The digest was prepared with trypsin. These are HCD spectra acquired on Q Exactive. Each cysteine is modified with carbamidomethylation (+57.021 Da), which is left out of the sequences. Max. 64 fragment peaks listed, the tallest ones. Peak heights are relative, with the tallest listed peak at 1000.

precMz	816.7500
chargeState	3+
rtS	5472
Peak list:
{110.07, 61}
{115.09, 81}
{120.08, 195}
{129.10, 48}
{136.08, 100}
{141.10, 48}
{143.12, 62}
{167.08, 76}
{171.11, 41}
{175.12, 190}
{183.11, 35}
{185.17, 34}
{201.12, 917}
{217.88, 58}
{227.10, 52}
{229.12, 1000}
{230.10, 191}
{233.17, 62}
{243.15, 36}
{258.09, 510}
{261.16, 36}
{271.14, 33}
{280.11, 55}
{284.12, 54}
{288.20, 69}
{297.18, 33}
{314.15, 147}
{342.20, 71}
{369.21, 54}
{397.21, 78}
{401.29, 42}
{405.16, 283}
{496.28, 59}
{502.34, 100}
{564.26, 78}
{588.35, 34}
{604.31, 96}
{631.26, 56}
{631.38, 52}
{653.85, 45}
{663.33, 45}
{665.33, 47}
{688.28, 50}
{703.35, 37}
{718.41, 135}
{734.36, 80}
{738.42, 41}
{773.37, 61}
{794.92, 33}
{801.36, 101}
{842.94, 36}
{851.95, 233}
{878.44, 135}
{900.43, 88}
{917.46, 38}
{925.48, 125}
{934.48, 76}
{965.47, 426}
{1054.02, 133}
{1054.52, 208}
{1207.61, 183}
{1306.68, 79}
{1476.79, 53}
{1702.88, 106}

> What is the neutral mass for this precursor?
The value is 2447.228 Da, the product of (m/z − 1.00728) and 3.

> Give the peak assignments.
y1 +R 175.12, y2 +L 288.20, y3 +L 401.29, y4 +T 502.34, y5 +E 631.38, y6 +S 718.41, y7 +C 878.44, y8 +S 965.47, y9 +K[GG] 1207.61, y9^2 604.31, y10 +V 1306.68, y10^2 653.85, y12 +GL 1476.79, y14 +PE 1702.88, y14^2 851.95, y15^2 +F 925.48, y17^2 +PC 1054.02, b2 +DL 229.12, b3 +L 342.20, y14-H2O^2 842.94, b15-H2O^2 900.43, a2 201.12, int. GL-CO 143.12, int. GL 171.11, int. PE 227.10, int. PC-CO 230.10, int. PC 258.09, int. PEG 284.12, int. PEGL 397.21, int. PCF 405.16, int. PEGLV 496.28, int. PCFPE 631.26, int. PCFPEG 688.28, int. PEGLVK[GG] 738.42, imm. F 120.08, y17^2 iso1 1054.52

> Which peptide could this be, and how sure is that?
DLLPCFPEGLVK[GG]SCSETLLR 0.99

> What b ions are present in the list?
b2 and b3.

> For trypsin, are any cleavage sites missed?
None were missed.

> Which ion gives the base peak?
The ion b2 gives the peak at m/z 229.12; it corresponds to the first 2 residues (DL), charge 1+.